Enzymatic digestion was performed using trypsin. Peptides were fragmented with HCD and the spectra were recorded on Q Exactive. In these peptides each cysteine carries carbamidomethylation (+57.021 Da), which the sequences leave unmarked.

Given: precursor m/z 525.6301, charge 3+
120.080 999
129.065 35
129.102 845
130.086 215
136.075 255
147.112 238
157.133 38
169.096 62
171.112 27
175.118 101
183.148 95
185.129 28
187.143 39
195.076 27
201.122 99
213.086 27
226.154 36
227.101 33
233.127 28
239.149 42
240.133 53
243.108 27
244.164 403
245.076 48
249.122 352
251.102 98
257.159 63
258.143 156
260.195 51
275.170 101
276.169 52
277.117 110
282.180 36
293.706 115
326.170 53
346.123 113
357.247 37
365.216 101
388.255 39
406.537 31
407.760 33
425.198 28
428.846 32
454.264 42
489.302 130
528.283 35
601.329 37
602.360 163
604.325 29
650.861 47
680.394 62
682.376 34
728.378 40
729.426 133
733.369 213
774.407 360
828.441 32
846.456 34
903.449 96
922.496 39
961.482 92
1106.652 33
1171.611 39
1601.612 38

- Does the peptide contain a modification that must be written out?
  No, none to report.

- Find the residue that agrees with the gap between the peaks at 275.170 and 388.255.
  A gap of 113.085 fits leucine or isoleucine (L/I), residue mass 113.084.

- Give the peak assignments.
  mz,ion
120.080,F immonium
129.102,y1-H2O
130.086,y1-NH3
147.112,y1
257.159,y2-H2O
258.143,y2-NH3
275.170,y2
276.169,b2
326.170,int PID
346.123,int DET
365.216,b6(2+)
388.255,y3
454.264,int KPID
489.302,y4
650.861,b11(2+)
729.426,b6
733.369,y6
828.441,y7-H2O
846.456,y7
961.482,y8
1171.611,y10

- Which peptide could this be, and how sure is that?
  FKKPIDIDETIQK
Probability correct: 0.99

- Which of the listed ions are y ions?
  y1, y2, y3, y4, y6, y7, y8 and y10.

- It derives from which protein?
  Serine/threonine-protein phosphatase PP-Z1 (PPZ1, P26570), residues 357 to 369.

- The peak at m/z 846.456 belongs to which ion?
  The ion y7 gives the peak at m/z 846.456; it corresponds to the last 7 residues (IDETIQK), charge 1+.

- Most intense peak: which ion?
  m/z 120.080 is assigned as F immonium, that is, the immonium ion of phenylalanine.